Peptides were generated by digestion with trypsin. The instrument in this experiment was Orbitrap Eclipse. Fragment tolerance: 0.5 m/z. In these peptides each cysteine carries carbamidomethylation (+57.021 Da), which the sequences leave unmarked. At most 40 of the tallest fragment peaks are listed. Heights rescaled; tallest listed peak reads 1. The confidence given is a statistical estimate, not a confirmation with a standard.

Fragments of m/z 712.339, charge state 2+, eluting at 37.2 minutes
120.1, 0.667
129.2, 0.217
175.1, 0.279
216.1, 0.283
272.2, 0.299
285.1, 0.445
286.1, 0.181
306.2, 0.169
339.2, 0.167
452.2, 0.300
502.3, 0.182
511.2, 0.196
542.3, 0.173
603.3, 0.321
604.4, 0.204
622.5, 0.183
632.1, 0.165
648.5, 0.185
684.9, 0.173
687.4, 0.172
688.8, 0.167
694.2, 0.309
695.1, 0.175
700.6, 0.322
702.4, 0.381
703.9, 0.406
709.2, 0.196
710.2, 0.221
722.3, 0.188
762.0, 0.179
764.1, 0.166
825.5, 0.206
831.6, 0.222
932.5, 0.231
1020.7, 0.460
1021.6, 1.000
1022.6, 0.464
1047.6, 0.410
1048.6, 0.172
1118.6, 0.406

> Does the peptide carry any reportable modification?
Modifications to report: none.

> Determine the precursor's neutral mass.
A neutral mass of 1422.663 Da follows from (m/z − 1.00728) × 2.

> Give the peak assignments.
175.1  y1
272.2  y2
502.3  y4
603.3  y5
702.4  y6
831.6  y7
932.5  y8
1047.6  y9
1118.6  y10
306.2  b3
722.3  b7
120.1  Imm-F
1048.6  y9+i

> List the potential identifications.
SAFADTEVTTEPR, firm

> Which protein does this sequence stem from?
Transmembrane protein (TGME49_267690, S8EYV0), residues 402 to 414.

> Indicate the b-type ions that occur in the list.
b3 and b7.

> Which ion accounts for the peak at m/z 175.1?
You are looking at y1 at m/z 175.1, which corresponds to the last residue (R), charge 1+.